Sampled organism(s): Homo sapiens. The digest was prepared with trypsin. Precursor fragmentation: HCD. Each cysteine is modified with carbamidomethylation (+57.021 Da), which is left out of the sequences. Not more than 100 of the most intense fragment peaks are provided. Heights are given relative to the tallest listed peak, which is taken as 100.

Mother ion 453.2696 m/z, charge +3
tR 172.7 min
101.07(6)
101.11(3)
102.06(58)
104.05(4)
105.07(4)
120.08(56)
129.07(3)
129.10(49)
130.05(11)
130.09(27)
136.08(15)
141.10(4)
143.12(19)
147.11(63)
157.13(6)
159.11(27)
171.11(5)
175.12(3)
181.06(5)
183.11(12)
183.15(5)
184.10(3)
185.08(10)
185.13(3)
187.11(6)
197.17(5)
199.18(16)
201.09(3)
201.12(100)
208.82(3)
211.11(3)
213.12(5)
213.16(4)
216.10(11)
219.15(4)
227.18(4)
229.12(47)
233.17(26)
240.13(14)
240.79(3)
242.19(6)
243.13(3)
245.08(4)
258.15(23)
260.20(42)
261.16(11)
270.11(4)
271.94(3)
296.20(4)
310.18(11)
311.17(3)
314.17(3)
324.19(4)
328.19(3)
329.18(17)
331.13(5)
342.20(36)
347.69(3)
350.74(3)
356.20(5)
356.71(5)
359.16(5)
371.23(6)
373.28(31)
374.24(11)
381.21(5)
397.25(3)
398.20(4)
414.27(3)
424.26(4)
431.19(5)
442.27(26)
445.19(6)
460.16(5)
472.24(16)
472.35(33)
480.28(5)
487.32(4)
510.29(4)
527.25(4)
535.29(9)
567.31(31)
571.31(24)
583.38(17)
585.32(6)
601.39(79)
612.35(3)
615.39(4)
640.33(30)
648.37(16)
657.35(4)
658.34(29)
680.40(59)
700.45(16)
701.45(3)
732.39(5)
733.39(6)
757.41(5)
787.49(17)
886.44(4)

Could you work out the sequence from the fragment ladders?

Precursor m/z 453.2696 at 3+ works out to 1356.787 Da neutral mass.

y-ion ladder, read starting at the C-terminus, from H2O plus a proton (19.018):
y1 147.11: +128.09 = K
y2 260.20: +113.09 = L/I
y3 373.28: +113.08 = L/I
y4 472.35: +99.07 = V
y5 601.39: +129.04 = E
y6 700.45: +99.06 = V
y7 787.49: +87.04 = S
The last y ion falls 570.30 short of MH+, which corresponds to a gap of unknown composition

Starting from a proton (1.007), the b series reads from the N-terminus:
b2 258.15: +257.14 = a gap that fits E + K, or R + T (order open)
b3 329.18: +71.03 = A
b4 442.27: +113.09 = L/I
b5 571.31: +129.04 = E
b6 658.34: +87.03 = S
b7 757.41: +99.07 = V
b8 886.44: +129.03 = E

Combined: {257.14}ALESVEVLLK. These steps give only the mass of each gap. L = Leu or Ile.

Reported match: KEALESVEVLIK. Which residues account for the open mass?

257.14 Da is KE, whose residues add up to 257.138.
Peptide mass: 1356.786 Da (calculated).

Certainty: 99%
Interpreted peaks: 147.11 (y1 +K); 260.20 (y2 +I); 373.28 (y3 +L); 472.35 (y4 +V); 601.39 (y5 +E); 700.45 (y6 +V); 350.74 (y6²⁺); 787.49 (y7 +S); 258.15 (b2 +KE); 329.18 (b3 +A); 442.27 (b4 +L); 571.31 (b5 +E); 658.34 (b6 +S); 757.41 (b7 +V); 886.44 (b8 +E); 129.10 (y1-H2O); 130.09 (y1-NH3); 242.19 (y2-H2O); 583.38 (y5-H2O); 240.13 (b2-H2O); 311.17 (b3-H2O); 424.26 (b4-H2O); 213.12 (b4-NH3²⁺); 640.33 (b6-H2O); 101.11 (a1); 414.27 (a4); 310.18 (int VEV-H2O); 314.17 (int EAL); 324.19 (int EVL-H2O); 328.19 (int VEV); 342.20 (int EVL); 102.06 (E immonium)